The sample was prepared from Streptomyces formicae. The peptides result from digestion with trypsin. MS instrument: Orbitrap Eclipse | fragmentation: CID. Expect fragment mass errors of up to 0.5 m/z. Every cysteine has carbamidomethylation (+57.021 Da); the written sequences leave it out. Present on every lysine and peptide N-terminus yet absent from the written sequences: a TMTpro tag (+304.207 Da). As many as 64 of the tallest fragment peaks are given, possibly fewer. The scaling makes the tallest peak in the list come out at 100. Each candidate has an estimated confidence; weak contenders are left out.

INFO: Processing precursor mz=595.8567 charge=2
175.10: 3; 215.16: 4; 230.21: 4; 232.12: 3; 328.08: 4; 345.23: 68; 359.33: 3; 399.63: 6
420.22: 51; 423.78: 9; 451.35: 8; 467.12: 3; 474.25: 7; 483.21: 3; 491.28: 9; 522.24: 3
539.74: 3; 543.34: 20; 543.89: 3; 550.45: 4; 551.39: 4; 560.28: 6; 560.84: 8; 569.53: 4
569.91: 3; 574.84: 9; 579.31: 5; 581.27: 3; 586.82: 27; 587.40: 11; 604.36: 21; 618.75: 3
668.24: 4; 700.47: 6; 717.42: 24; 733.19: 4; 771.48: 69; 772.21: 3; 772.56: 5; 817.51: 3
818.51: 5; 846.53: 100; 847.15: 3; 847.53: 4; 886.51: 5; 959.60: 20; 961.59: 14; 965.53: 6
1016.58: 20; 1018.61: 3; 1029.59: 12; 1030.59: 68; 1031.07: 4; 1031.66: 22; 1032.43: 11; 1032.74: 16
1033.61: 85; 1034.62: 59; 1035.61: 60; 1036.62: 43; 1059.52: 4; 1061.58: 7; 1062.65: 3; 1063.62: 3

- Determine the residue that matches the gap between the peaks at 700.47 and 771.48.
  It works out to 71.01, which fits alanine (A) (residue mass 71.04).

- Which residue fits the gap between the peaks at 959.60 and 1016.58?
  The observed gap, 56.98, agrees with the residue mass of glycine (G), 57.02.

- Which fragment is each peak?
  175.10,y1
232.12,y2
345.23,y3
474.25,y4
700.47,y6
771.48,y7
420.22,b1
491.28,b2
604.36,b3
717.42,b4
846.53,b5
959.60,b6
1016.58,b7
215.16,y2-NH3
818.51,a5
586.82,precursor-H2O++

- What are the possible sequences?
  DALIELGR
Match confidence: 99%

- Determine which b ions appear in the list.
  b1, b2, b3, b4, b5, b6 and b7.

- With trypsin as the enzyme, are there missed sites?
  Zero missed sites.